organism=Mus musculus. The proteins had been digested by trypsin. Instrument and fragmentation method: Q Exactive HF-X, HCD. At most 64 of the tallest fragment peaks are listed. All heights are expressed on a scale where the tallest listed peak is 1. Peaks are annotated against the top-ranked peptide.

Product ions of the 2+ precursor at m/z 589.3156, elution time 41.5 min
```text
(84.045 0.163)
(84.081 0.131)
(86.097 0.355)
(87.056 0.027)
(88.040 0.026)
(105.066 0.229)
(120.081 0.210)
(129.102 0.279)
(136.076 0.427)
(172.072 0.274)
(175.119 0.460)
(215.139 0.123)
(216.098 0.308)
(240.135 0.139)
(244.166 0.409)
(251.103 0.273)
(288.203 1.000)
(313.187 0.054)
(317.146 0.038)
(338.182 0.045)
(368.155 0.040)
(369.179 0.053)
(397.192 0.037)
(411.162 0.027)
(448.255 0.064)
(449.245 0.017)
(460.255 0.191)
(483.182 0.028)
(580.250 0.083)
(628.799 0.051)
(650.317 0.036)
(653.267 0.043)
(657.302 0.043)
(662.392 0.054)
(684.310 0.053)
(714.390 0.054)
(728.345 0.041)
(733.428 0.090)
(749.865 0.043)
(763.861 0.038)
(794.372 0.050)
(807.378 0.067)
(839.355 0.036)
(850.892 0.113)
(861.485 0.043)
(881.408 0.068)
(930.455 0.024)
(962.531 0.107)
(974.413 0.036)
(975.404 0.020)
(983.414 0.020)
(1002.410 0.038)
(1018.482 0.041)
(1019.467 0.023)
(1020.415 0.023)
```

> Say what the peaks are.
y2+ (244.166); imm(L/I) (86.097); b2+ (216.098); y1-H2O+ (129.102); imm(F) (120.081); imm(Q-NH3) (84.045); imm(K-NH3) (84.081); y9+ (962.531); y7+ (733.428); y4+ (448.255); y6+ (662.392); y8+ (861.485); b3+ (317.146)

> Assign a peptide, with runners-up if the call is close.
{"SQTQATIGFPK": "99%"}

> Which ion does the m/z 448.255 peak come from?
The signal at m/z 448.255 corresponds to y4+, namely the last 4 residues (GFPK), charge 1+.